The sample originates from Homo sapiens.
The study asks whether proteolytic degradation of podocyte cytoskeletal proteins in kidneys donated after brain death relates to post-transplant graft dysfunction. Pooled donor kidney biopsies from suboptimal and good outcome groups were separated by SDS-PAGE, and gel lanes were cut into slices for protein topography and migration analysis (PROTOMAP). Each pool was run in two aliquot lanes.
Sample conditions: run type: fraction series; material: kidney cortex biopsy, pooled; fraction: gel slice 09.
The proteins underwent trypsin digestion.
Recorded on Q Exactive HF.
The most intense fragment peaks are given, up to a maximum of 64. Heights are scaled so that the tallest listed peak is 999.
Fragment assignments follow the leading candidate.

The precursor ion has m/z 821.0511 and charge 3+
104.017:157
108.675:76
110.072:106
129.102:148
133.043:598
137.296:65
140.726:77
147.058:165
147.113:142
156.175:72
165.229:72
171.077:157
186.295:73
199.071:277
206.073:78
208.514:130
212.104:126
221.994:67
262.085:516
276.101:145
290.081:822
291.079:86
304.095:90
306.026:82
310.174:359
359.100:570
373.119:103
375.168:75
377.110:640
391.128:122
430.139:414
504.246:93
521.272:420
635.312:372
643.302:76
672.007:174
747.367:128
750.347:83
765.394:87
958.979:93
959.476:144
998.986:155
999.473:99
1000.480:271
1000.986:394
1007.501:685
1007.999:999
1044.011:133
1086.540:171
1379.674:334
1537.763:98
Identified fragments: y1 +K 147.113; y2 +Y 310.174; y4 +PN 521.272; y5 +N 635.312; y6 +D 750.347; y12^2 765.394; y16^2 958.979; y17^2 +P 1007.501; y19^2 +SA 1086.540; b2 +C[+57.0215]E 290.081; b3 +S 377.110; y1-H2O 129.102; y4-NH3 504.246; y17-NH3^2 998.986; b3-H2O 359.100; b4-H2O 430.139; a1 133.043; a2 262.085; internal-NP 212.104; internal-PNY 375.168; y16^2 13C 959.476; y17^2 13C 1007.999
Hits:
  C[+57.0215]ESAPGC[+71.0371]GVWQRPVIDNPNYK (prob. 70%)